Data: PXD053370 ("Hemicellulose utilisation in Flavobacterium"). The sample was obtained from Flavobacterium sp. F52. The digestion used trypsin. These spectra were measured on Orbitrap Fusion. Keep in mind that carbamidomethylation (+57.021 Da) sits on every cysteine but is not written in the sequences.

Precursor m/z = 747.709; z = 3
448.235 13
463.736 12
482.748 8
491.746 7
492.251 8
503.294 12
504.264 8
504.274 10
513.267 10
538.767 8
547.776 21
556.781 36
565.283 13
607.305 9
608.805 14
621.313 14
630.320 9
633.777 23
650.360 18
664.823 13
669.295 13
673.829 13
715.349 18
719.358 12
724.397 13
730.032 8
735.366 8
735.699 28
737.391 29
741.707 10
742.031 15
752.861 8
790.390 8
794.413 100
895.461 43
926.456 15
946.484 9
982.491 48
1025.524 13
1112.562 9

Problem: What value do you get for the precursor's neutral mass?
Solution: Multiplying (m/z − 1.00728) by 3 gives a neutral mass of 2240.105 Da.

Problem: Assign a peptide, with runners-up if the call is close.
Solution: KPLDQAAN[+0.9840]SVSFSTGSFNTLR
Probability correct: 90%

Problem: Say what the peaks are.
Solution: y8^2 448.235, b9^2 463.736, y9-H2O^2 482.748, y9^2 491.746, y9^2 iso1 492.251, y4 503.294, b10-H2O^2 504.264, b10^2 513.267, b11-H2O^2 547.776, b11^2 556.781, y10^2 565.283, y11^2 608.805, b12-H2O^2 621.313, b12^2 630.320, y5 650.360, b13-H2O^2 664.823, b13^2 673.829, b14-H2O^2 715.349, b7 724.397, y6 737.391, p-H2O^3 741.707, p-NH3^3 742.031, b15^2 752.861, y7 794.413, y8 895.461, b9 926.456, y9 982.491, b10 1025.524, b11 1112.562

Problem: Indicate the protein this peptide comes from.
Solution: TonB-dependent siderophore receptor (NU08_4178, A0A444VT10, Flavobacterium anhuiense), residues 238 to 258.

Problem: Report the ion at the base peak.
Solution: Assignment for m/z 794.413: y7, i.e. the last 7 residues (GSFNTLR), charge 1+.